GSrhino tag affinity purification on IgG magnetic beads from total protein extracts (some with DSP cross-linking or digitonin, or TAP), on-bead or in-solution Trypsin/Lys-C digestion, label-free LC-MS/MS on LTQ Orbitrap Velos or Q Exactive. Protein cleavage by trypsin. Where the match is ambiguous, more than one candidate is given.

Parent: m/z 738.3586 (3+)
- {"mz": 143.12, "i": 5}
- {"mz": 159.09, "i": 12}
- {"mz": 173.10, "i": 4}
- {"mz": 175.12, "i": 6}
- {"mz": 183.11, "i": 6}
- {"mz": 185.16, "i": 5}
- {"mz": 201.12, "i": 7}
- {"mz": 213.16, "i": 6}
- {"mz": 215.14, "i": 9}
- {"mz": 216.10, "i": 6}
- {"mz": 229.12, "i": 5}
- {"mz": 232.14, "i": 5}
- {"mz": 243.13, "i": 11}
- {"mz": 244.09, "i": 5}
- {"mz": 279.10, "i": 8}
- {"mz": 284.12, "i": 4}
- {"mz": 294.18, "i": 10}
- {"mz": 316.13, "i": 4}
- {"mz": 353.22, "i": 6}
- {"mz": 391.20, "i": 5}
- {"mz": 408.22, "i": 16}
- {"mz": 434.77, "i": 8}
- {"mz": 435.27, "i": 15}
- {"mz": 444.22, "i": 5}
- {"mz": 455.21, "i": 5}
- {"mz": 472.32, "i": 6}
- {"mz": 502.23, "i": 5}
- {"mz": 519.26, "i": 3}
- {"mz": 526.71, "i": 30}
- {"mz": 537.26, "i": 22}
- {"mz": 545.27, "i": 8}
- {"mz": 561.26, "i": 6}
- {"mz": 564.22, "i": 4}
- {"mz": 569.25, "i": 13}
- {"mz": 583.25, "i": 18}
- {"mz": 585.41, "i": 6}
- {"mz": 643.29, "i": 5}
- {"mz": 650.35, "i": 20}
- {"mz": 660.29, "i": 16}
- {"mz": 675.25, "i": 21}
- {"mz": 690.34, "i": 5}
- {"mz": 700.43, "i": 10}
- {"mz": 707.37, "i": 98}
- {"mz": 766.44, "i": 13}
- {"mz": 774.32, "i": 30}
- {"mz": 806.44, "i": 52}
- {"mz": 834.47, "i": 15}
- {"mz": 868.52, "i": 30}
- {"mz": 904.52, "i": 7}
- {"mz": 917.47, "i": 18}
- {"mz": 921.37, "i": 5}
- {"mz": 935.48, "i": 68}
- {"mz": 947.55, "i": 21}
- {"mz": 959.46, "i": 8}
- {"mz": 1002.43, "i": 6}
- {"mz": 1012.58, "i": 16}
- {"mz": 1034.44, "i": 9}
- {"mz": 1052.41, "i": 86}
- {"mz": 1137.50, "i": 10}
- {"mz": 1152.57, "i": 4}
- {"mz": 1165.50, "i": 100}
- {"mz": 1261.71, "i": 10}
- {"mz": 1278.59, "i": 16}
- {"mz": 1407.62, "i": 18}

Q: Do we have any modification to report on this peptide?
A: The answer is no.

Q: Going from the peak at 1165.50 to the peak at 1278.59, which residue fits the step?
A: Gap 113.09: leucine or isoleucine (L/I), residue mass 113.08.

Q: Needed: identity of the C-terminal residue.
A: That is lysine (K).

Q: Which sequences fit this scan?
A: MYDHQVYDLIEVGIENFK
Chance of being right: 99%

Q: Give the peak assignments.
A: 201.12 (internal-DL-CO) | 215.14 (internal-IE-CO) | 216.10 (internal-EN-CO) | 229.12 (internal-DL) | 243.13 (internal-IE) | 244.09 (internal-EN) | 279.10 (internal-YD) | 294.18 (y2) | 391.20 (y3-NH3) | 408.22 (y3) | 519.26 (y4-H2O) | 526.71 (b8(2+)) | 537.26 (y4) | 583.25 (b9(2+)) | 650.35 (y5) | 675.25 (b5) | 690.34 (y6-NH3) | 707.37 (y6) | 774.32 (b6) | 806.44 (y7) | 917.47 (y8-H2O) | 935.48 (y8) | 1052.41 (b8) | 1137.50 (a9) | 1165.50 (b9) | 1278.59 (b10) | 1407.62 (b11)

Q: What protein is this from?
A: Ribosome production factor 2 homolog (At3g23620, Q9LUG5), residues 108 to 125 (not unique: other genes encoding it, 1).